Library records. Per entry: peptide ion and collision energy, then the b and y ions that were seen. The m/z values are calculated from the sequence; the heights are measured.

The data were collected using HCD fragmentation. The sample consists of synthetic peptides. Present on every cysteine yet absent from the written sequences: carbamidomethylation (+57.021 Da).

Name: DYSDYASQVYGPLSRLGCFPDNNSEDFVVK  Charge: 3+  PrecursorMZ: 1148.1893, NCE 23
147.113	5.4 "y1"
246.181	8.2 "y2"
279.098	20.8 "b2"
345.250	4.7 "y3"
366.130	15.6 "b3"
481.157	22.8 "b4"
492.318	15.0 "y4"
607.345	3.3 "y5"
632.296	10.6 "y11^2"
644.220	19.8 "b5"
705.830	4.6 "y12^2"
715.257	30.8 "b6"
802.289	8.6 "b7"
823.420	3.4 "y7"
870.898	2.8 "y15^2"
908.431	2.6 "b16^2"
930.348	12.9 "b8"
937.463	5.6 "y8"
948.949	5.5 "y16^2"
992.465	12.7 "y17^2"
1029.416	37.0 "b9"
1051.505	13.4 "y9"
1097.533	35.5 "y19^2"
1126.044	85.9 "y20^2"
1192.479	8.3 "b10"
1207.576	100.0 "y21^2"
1249.501	2.7 "b11"
1257.110	31.8 "y22^2"
1263.585	23.8 "y11"
1321.139	15.0 "y23^2"
1364.655	39.6 "y24^2"
1400.174	16.7 "y25^2"
1410.654	4.8 "y12"
1481.706	3.9 "y26^2"
1539.219	3.0 "y27^2"
1582.735	2.4 "y28^2"

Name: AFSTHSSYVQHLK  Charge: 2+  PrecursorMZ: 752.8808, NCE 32
147.113	17.4 "y1"
219.113	46.1 "b2"
260.197	39.9 "y2"
306.145	14.3 "b3"
397.256	58.8 "y3"
407.193	1.9 "b4"
490.727	2.4 "b9^2"
525.314	19.7 "y4"
544.251	24.9 "b5"
549.788	51.3 "y9^2"
554.757	4.2 "b10^2"
600.312	21.6 "y10^2"
623.286	48.6 "b11^2"
624.383	17.8 "y5"
631.283	20.8 "b6"
643.828	32.1 "y11^2"
679.828	16.2 "b12^2"
717.362	11.9 "y12^2"
718.315	12.2 "b7"
787.446	16.3 "y6"
874.478	40.3 "y7"
881.379	24.3 "b8"
961.510	100.0 "y8"
980.447	37.2 "b9"
1098.569	38.0 "y9"
1108.506	75.4 "b10"
1199.617	9.0 "y10"
1245.565	5.9 "b11"
1286.649	16.9 "y11"

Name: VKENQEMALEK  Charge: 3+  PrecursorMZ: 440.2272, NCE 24
147.113	24.7 "y1"
228.171	8.2 "b2"
230.642	3.7 "y4^2"
236.132	2.4 "b4^2"
276.155	21.0 "y2"
296.162	6.1 "y5^2"
300.161	9.9 "b5^2"
357.213	3.3 "b3"
364.682	17.1 "b6^2"
389.239	30.5 "y3"
430.203	2.2 "b7^2"
460.277	88.5 "y4"
471.256	6.4 "b4"
546.255	18.2 "y9^2"
591.317	100.0 "y5"
599.315	13.0 "b5"
610.303	63.0 "y10^2"
720.360	28.6 "y6"
728.357	24.4 "b6"
848.418	1.9 "y7"
859.398	3.5 "b7"
930.435	2.0 "b8"
962.461	1.1 "y8"
1043.519	1.1 "b9"
1091.504	1.9 "y9"

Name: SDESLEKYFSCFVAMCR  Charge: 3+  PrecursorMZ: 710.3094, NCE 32
175.119	19.4 "y1"
203.066	37.4 "b2"
332.109	8.8 "b3"
466.190	34.4 "y3"
537.227	100.0 "y4"
636.296	80.1 "y5"
734.830	16.7 "y11^2"
783.364	49.2 "y6"
799.352	6.6 "y12^2"
855.894	10.1 "y13^2"
899.410	25.7 "y14^2"
943.395	8.5 "y7"
952.426	7.8 "b8"
963.931	7.4 "y15^2"
1030.427	21.0 "y8"
1340.558	8.0 "y10"

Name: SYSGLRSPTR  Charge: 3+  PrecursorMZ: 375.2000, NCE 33
175.119	25.4 "y1"
251.103	4.4 "b2"
276.167	0.8 "y2"
308.680	1.9 "y5^2"
365.222	1.8 "y6^2"
373.219	6.7 "y3"
393.733	10.1 "y7^2"
437.249	100.0 "y8^2"
460.251	13.8 "y4"
518.780	14.3 "y9^2"
616.353	0.9 "y5"

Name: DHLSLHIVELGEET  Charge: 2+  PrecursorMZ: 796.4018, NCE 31
120.066	16.0 "y1"
249.108	12.6 "y2"
253.093	69.4 "b2"
366.177	27.8 "b3"
378.151	2.3 "y3"
408.722	38.5 "b7^2"
453.209	11.6 "b4"
458.256	27.5 "b8^2"
522.777	100.0 "b9^2"
566.293	13.1 "b5"
579.319	23.3 "b10^2"
607.830	35.1 "b11^2"
672.351	21.5 "b12^2"
677.299	2.1 "y6"
703.352	64.8 "b6"
736.873	8.0 "b13^2"
738.888	0.7 "y13^2"
776.367	1.3 "y7"
816.436	53.0 "b7"
889.451	1.0 "y8"
915.505	38.2 "b8"
1026.510	6.1 "y9"
1044.547	48.1 "b9"
1139.594	3.2 "y10"
1157.631	19.5 "b10"
1214.653	14.2 "b11"
1226.626	4.1 "y11"
1339.710	3.2 "y12"
1343.695	17.6 "b12"
1472.738	1.6 "b13"

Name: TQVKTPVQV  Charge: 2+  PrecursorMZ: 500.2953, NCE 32
118.086	21.2 "y1"
230.114	100.0 "b2"
246.145	28.6 "y2"
328.192	30.2 "b6^2"
329.182	22.2 "b3"
345.213	1.8 "y3"
377.727	5.0 "b7^2"
441.756	3.6 "b8^2"
442.266	35.7 "y4"
457.277	12.7 "b4"
543.314	10.0 "y5"
558.325	33.7 "b5"
655.377	8.6 "b6"
671.409	17.7 "y6"
754.446	48.2 "b7"
770.477	42.7 "y7"
882.504	6.4 "b8"

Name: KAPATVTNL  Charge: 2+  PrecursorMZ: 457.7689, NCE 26
132.102	66.5 "y1"
200.139	30.2 "b2"
246.145	62.4 "y2"
284.676	8.6 "b6^2"
297.192	1.9 "b3"
335.200	21.1 "b7^2"
347.193	27.3 "y3"
368.229	12.9 "b4"
446.261	6.4 "y4"
469.277	58.3 "b5"
568.345	100.0 "b6"
669.393	69.0 "b7"
715.398	19.2 "y7"
783.436	71.7 "b8"
786.436	12.2 "y8"

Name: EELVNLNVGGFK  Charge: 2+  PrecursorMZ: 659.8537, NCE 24
147.113	9.1 "y1"
259.092	39.8 "b2"
294.181	3.2 "y2"
351.203	4.4 "y3"
372.177	32.5 "b3"
408.224	15.9 "y4"
471.245	8.8 "b4"
474.269	5.3 "y9^2"
507.293	9.2 "y5"
530.811	9.7 "y10^2"
585.288	2.8 "b5"
621.336	31.5 "y6"
698.372	3.4 "b6"
734.420	26.0 "y7"
812.415	3.1 "b7"
848.462	100.0 "y8"
947.531	34.5 "y9"
1060.615	17.4 "y10"

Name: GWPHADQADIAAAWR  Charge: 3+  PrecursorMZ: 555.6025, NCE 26
175.119	8.8 "y1"
244.108	20.4 "b2"
252.140	0.9 "y4^2"
287.658	4.8 "y5^2"
361.198	8.2 "y2"
396.675	2.8 "b7^2"
432.235	24.7 "y3"
478.220	0.8 "b4"
489.707	25.5 "b9^2"
503.272	68.5 "y4"
546.249	5.9 "b10^2"
574.310	100.0 "y5"
581.767	5.2 "b11^2"
617.286	1.2 "b12^2"
662.823	1.3 "y12^2"
664.284	2.3 "b6"
687.394	19.6 "y6"
711.350	22.0 "y13^2"
792.342	6.1 "b7"
802.421	15.5 "y7"
863.379	6.1 "b8"
873.458	3.2 "y8"
978.406	45.1 "b9"
1091.490	4.9 "b10"